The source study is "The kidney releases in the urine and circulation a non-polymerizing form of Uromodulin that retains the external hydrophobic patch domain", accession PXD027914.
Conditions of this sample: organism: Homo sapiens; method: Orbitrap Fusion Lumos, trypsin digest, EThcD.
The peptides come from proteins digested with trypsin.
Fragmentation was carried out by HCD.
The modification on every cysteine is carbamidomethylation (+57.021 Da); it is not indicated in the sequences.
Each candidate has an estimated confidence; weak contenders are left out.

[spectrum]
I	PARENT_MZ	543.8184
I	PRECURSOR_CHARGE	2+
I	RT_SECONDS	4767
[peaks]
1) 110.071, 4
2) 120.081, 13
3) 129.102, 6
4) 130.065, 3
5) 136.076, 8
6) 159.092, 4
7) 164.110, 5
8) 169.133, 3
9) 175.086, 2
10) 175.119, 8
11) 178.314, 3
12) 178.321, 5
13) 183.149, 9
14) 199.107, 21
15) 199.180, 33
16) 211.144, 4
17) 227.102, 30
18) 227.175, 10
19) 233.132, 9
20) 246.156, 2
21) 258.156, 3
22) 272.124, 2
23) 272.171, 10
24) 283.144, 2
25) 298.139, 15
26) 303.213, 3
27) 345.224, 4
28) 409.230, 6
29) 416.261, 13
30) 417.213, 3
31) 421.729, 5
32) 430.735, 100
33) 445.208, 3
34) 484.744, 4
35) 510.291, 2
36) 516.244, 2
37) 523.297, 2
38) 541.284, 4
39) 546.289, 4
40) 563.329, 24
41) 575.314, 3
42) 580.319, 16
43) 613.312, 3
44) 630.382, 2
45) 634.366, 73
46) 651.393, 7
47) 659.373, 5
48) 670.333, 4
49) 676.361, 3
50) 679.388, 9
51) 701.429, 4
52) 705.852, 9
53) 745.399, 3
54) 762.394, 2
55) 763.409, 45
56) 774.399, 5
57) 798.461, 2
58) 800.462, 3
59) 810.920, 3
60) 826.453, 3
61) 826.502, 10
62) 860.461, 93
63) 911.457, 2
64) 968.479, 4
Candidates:
  LLPEAFAVAR: confident, 99%
Chemical formula: C51H83N13O13
Calculated mass: 1085.6233 Da
Matched intensity: 72%
Bond coverage: 8 of 9
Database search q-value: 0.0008
Precursor neutral mass: 1085.622 Da
Matched peaks: 430.735 (y8++), 860.461 (y8), 634.366 (y6), 763.409 (y7), 199.180 (a2), 227.102 (PE internal), 563.329 (y5), 199.107 (PE-CO internal), 298.139 (PEA internal), 416.261 (y4), 120.081 (imm F), 227.175 (b2), 183.149 (LP-CO internal), 175.119 (y1), 421.729 (y8-H2O++), 345.224 (y3), 211.144 (LP internal), 745.399 (y7-H2O), 445.208 (PEAF internal), 246.156 (y2), 516.244 (PEAFA internal)